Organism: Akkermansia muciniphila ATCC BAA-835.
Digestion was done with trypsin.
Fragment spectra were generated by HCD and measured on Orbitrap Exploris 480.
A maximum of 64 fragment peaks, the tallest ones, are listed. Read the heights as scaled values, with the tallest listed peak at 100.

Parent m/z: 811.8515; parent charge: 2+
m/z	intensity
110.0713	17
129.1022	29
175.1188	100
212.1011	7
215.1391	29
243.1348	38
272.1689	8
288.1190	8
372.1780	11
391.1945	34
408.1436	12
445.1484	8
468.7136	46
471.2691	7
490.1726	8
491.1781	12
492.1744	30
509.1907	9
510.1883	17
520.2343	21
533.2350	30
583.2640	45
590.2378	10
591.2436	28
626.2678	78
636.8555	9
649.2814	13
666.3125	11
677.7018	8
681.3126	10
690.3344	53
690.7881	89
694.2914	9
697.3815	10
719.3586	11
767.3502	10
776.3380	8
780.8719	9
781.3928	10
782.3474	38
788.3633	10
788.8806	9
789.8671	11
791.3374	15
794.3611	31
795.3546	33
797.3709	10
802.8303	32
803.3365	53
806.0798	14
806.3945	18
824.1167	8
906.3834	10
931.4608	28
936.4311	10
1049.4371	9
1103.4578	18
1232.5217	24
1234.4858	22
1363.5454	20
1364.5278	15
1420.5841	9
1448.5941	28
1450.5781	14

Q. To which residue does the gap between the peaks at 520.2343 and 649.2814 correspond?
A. Gap 129.0471: glutamate (E), residue mass 129.0426.

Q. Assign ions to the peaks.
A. [(175.1188, "y1"), (391.1945, "y3"), (520.2343, "y4"), (649.2814, "y5"), (936.4311, "y7"), (468.7136, "y7 2+"), (533.2350, "y8 2+"), (626.2678, "y10 2+"), (690.7881, "y11 2+"), (243.1348, "b2"), (372.1780, "b3"), (1103.4578, "b9"), (1232.5217, "b10"), (1448.5941, "b12"), (788.3633, "y6-NH3"), (1234.4858, "y10-NH3"), (1363.5454, "y11-NH3"), (215.1391, "a2"), (1420.5841, "a12"), (803.3365, "prec-NH3 2+")]

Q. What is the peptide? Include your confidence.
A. IEEGEEMREESER (99%)